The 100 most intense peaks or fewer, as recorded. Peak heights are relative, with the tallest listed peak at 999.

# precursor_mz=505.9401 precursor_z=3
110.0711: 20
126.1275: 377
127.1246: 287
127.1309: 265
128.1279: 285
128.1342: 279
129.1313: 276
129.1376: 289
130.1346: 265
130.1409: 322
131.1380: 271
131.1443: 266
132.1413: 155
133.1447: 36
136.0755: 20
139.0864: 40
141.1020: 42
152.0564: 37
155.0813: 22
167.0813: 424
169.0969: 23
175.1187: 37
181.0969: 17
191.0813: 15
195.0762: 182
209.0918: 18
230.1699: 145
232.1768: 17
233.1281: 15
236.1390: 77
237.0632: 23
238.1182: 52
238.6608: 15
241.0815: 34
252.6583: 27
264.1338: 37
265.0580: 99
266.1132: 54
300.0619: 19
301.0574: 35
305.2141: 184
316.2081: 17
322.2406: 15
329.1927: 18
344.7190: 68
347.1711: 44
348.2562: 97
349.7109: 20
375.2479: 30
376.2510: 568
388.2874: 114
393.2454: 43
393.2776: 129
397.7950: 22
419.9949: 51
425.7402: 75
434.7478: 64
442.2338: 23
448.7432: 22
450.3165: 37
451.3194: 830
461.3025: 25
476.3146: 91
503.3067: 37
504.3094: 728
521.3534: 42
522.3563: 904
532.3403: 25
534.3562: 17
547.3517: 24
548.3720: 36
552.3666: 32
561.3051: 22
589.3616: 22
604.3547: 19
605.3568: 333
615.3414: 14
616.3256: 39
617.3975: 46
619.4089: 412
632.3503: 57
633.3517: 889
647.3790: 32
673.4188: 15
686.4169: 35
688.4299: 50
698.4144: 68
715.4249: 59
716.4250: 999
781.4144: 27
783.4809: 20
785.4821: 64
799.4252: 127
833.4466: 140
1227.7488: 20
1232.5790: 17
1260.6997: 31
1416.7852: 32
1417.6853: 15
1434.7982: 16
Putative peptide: [+304.2071]-AQEPS[+79.9663]PAK[+304.2071] (confident)
Modifications: a TMTpro tag on the N-terminus, phosphorylation on S5 and a TMTpro tag on K8
Formula: C51[13C]14H109N12[15N]4O22P
Calculated monoisotopic mass: 1514.7991 Da
Error: -0.4 ppm
Explained intensity: 70%
From protein: Ubiquitin carboxyl-terminal hydrolase 42 (Usp42, B2RQC2)
Position in protein: 932-939
Observed mass: 1514.798 Da
Stretches of unproven order: P4-S5
Peak assignments: 451.3194 y1; 522.3563 y2; 619.4089 y3; 442.2338 y5 2+; 376.2510 b1; 504.3094 b2; 633.3517 b3; 688.4299 y4-H3PO4; 344.7190 y4-H3PO4 2+; 785.4821 y5-H3PO4; 393.2454 y5-H3PO4 2+; 615.3414 b3-H2O; 616.3256 b3-NH3; 799.4252 b5-H3PO4; 348.2562 a1; 476.3146 a2; 605.3568 a3; 141.1020 int. PA-CO; 169.0969 int. PA; 237.0632 int. PS[+79.9663]-CO; 265.0580 int. PS[+79.9663]; 305.2141 intact tag; 126.1275 reporter ion; 127.1246 reporter ion; 127.1309 reporter ion; 128.1279 reporter ion; 128.1342 reporter ion; 129.1313 reporter ion; 129.1376 reporter ion; 130.1346 reporter ion; 130.1409 reporter ion; 131.1380 reporter ion; 131.1443 reporter ion; 132.1413 reporter ion; 133.1447 reporter ion

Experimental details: Sampled organism(s): Mus musculus. Conditions of this sample: material: chondrocytes; extract: phosphopeptide enriched (Fe-NTA); fraction: 03. Peptides were produced with trypsin as the protease. MS/MS acquired on Orbitrap Fusion Lumos.